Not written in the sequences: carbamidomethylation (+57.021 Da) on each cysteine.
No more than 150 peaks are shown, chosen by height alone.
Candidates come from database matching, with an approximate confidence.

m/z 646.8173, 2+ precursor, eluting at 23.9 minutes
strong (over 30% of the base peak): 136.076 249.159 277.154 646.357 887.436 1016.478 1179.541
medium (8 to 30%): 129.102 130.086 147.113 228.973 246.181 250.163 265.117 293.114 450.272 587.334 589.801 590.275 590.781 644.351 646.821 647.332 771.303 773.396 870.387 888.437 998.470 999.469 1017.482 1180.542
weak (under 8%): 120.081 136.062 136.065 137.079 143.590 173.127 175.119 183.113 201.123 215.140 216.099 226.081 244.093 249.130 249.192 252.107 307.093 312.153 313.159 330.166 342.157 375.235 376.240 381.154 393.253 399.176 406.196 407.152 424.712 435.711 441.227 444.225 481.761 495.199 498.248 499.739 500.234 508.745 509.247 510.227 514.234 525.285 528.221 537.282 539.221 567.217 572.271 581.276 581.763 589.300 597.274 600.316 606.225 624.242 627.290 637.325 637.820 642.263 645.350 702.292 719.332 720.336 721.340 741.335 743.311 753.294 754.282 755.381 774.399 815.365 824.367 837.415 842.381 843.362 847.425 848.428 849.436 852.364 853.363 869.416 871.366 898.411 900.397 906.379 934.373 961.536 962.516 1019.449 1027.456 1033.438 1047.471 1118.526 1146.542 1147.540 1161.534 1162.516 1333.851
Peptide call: IYENEGHGFVK 99%
Modified residues: none
Elemental formula: C59H85N15O18
Monoisotopic mass: 1291.6197 Da
Error: +0.3 ppm
Cleavages seen: 10 of 10
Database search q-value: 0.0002
Observed mass: 1291.620 Da
Stretches of unproven order: none
Ions assigned: 147.113 -> y1 | 246.181 -> y2 | 393.253 -> y3 | 450.272 -> y4 | 587.334 -> y5 | 644.351 -> y6 | 773.396 -> y7 | 887.436 -> y8 | 444.225 -> y8++ | 1016.478 -> y9 | 508.745 -> y9++ | 1179.541 -> y10 | 590.275 -> y10++ | 277.154 -> b2 | 406.196 -> b3 | 843.362 -> b7 | 900.397 -> b8 | 1047.471 -> b9 | 1146.542 -> b10 | 129.102 -> y1-H2O | 130.086 -> y1-NH3 | 755.381 -> y7-H2O | 869.416 -> y8-H2O | 435.711 -> y8-NH3++ | 998.470 -> y9-H2O | 499.739 -> y9-H2O++ | 500.234 -> y9-NH3++ | 1161.534 -> y10-H2O | 1162.516 -> y10-NH3 | 581.276 -> y10-H2O++ | 581.763 -> y10-NH3++ | 249.159 -> a2 | 815.365 -> a7 | 1118.526 -> a10 | 637.820 -> precursor-H2O++ | 646.821 -> precursor++ | 216.099 -> int(EN-CO) | 226.081 -> int(EN-H2O) | 244.093 -> int(EN) | 265.117 -> int(YE-CO) | 293.114 -> int(YE) | 342.157 -> int(HGF) | 381.154 -> int(EGHG) | 399.176 -> int(GHGF) | 441.227 -> int(HGFV) | 120.081 -> immonium F | 136.076 -> immonium Y | 137.079 -> immonium Y iso1 | 250.163 -> a2 iso1 | 509.247 -> y9++ iso1 | 590.781 -> y10++ iso1 | 645.350 -> y6 iso1 | 774.399 -> y7 iso1 | 888.437 -> y8 iso1 | 999.469 -> y9-H2O iso1 | 1017.482 -> y9 iso1 | 1147.540 -> b10 iso1 | 1180.542 -> y10 iso1

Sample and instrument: Enzyme: trypsin. Fragmentation by HCD; spectra measured on Orbitrap Exploris 480.